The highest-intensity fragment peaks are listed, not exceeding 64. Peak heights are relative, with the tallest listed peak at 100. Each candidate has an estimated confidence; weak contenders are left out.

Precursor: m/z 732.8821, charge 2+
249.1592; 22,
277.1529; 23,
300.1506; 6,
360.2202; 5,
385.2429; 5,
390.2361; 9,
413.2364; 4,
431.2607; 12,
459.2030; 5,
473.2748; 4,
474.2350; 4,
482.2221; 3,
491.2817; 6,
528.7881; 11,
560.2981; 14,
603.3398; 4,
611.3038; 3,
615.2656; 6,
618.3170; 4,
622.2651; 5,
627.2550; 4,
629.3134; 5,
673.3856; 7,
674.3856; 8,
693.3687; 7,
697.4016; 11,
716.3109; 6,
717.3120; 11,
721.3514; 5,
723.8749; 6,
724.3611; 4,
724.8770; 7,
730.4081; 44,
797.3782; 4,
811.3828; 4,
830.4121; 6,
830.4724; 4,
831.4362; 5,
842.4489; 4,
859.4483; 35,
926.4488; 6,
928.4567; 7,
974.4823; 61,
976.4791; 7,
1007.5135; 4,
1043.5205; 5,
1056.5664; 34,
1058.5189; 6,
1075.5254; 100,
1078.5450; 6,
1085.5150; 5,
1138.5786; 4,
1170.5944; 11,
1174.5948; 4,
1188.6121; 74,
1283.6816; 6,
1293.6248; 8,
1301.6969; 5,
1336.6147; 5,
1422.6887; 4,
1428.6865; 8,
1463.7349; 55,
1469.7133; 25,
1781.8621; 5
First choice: YLLTDEGLEAVNK
Confidence: very high
Also possible: none found
Modified residues: none
Molecular formula: C65H105N15O23
Theoretical neutral mass: 1463.7508 Da
Explained intensity: 57%
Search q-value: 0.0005
Peptide ends: one end was not made by the enzyme
Order taken from the database: V11-K13
Marked peaks: {"1075.5254": "y10", "1188.6121": "y11", "974.4823": "y9", "730.4081": "y7", "859.4483": "y8", "277.1529": "b2", "249.1592": "a2", "560.2981": "y5", "431.2607": "y4", "1170.5944": "y11-18", "390.2361": "b3", "673.3856": "y6", "491.2817": "b4", "1283.6816": "y12-18", "723.8749": "precursor-18^2", "360.2202": "y3", "1301.6969": "y12", "724.3611": "precursor-17^2", "413.2364": "int(LEAV)", "473.2748": "b4-18"}

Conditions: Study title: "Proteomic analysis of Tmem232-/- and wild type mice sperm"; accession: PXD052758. The analysed material came from Mus musculus. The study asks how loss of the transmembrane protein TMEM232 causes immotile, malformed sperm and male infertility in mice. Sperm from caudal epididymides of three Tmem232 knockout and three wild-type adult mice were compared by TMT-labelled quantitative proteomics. Sample details: material: sperm from caudal epididymis; time: 8 weeks old; multiplexed genotypes: Tmem232 knockout and wild type. Digestion was done with trypsin. Recorded on timsTOF Pro. Fragments with a clear isotope pattern were recalculated as singly charged ions.